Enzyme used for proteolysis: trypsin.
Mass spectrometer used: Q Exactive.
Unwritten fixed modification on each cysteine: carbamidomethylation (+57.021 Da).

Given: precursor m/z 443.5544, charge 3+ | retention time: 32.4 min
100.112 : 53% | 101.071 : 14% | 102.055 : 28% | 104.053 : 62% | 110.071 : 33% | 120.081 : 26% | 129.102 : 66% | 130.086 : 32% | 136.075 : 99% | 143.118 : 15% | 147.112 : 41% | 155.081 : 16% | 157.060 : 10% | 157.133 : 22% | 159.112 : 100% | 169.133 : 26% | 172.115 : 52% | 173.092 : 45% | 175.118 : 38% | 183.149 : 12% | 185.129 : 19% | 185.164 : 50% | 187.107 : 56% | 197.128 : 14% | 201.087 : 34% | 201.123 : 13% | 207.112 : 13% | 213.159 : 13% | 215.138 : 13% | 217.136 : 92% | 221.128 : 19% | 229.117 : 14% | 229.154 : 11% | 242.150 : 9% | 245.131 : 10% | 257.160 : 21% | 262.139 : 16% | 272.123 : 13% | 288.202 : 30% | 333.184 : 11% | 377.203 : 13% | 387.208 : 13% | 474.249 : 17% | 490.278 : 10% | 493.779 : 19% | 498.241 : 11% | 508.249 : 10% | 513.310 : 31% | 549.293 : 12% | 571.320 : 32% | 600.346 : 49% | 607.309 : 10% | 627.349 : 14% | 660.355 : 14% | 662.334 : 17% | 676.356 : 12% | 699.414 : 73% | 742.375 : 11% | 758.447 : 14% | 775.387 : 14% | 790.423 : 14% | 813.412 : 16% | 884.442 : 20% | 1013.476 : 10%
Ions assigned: y1 = 147.112, y3 = 377.203, y4 = 490.278, y5 = 627.349, y6 = 742.375, y7 = 813.412, y8 = 884.442, y9 = 1013.476, b2 = 245.131, y1-H2O = 129.102, y1-NH3 = 130.086, b5-H2O = 498.241, a2 = 217.136, internal-AEA = 272.123, imm(E) = 102.055, imm(M) = 104.053, imm(H) = 110.071
Top hit: MLAEAADHLTEK
Match probability: 99%
Calculated mass: 1327.6442 Da
Backbone bonds with an ion: 9 of 11
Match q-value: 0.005
Measured neutral mass: 1327.641 Da
Order not shown by the fragments: M1-L2, T10-E11